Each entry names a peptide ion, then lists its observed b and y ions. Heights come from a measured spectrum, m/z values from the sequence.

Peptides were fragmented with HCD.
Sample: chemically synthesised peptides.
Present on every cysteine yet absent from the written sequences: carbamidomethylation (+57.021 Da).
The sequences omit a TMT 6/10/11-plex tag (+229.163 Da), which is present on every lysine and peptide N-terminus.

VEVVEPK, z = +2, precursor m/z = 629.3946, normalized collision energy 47
329.239;34[b1]  376.276;26[y1]  458.281;100[b2]
473.328;79[y2]  557.350;46[b3]  602.371;5[y3]
656.418;16[b4]  701.440;3[y4]  785.461;9[b5]
800.508;1[y5]

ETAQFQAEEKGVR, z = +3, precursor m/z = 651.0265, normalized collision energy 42
175.119;89[y1]  274.187;5[y2]  331.209;51[y3]
344.737;37[y4(2+)]  359.213;58[b1]  409.258;30[y5(2+)]
460.260;44[b2]  473.780;5[y6(2+)]  509.298;9[y7(2+)]
531.298;61[b3]  573.327;5[y8(2+)]  646.862;11[y9(2+)]
659.356;100[b4]  688.467;11[y4]  710.891;7[y10(2+)]
746.409;9[y11(2+)]  796.933;21[y12(2+)]  806.425;23[b5]
810.935;5[b10(2+)]  817.509;9[y5]  839.446;9[b11(2+)]
888.980;16[b12(2+)]  934.483;11[b6]  946.552;7[y6]
1005.520;5[b7]  1017.589;14[y7]  1134.563;7[b8]
1145.648;9[y8]  1263.605;5[b9]  1292.716;11[y9]
1420.775;4[y10]  1491.812;2[y11]

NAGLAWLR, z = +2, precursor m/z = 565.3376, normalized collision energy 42
175.119;100[y1]  288.203;9[y2]  344.213;28[b1]
415.250;15[b2]  472.272;41[b3]  474.282;7[y3]
545.319;7[y4]  585.356;67[b4]  656.393;94[b5]
658.404;4[y5]  715.425;10[y6]  786.462;12[y7]
842.472;15[b6]